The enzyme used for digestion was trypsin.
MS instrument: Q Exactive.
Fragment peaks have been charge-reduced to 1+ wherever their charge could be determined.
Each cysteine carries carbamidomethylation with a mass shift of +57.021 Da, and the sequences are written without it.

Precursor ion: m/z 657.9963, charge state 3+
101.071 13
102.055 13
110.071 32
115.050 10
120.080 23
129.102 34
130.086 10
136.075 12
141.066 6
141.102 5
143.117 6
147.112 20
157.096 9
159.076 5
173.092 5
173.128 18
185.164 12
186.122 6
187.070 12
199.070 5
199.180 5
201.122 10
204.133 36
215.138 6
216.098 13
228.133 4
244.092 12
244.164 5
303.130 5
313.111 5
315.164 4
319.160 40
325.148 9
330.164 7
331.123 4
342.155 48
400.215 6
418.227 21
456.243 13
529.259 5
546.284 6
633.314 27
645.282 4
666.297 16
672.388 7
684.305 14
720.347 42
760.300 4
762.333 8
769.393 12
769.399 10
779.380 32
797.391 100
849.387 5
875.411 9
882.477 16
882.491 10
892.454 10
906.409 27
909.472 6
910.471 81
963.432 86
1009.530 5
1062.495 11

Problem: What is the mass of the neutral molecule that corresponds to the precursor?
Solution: First m/z − 1.00728, then × 3: 1970.967 Da.

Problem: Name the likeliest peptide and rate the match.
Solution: FGHPSGTLLVGGESSQVDGK - 99%

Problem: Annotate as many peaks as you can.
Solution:
y_1	147.11
y_2	204.13
y_3	319.16
y_4	418.23
y_5	546.28
y_6	633.31
y_7	720.35
y_8	849.39
y_9	906.41
y_10	963.43
y_11	1062.50
b_3	342.16
b_7	684.31
b_8	797.39
b_9	910.47
b_10	1009.53
y_1-H2O	129.10
y_1-NH3	130.09
y_2-H2O	186.12
y_4-H2O	400.22
y_5-NH3	529.26
b_7-H2O	666.30
b_8-H2O	779.38
b_9-H2O	892.45
a_8	769.39
a_9	882.48
int. GG	115.05
int. GT-H2O	141.07
int. VG	157.10
int. GT	159.08
int. GE	187.07
int. TL	215.14
int. SQ	216.10
int. QV	228.13
int. GGE	244.09
int. SSQ	303.13
int. SQV	315.16
int. GGES	331.12
int. PSGTL	456.24
Imm-Q	101.07
Imm-E	102.06
Imm-H	110.07
Imm-F	120.08

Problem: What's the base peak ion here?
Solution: Ion b_8 is the peak at m/z 797.391: the first 8 residues (FGHPSGTL), charge 1+.

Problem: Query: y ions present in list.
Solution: y1, y2, y3, y4, y5, y6, y7, y8, y9, y10 and y11.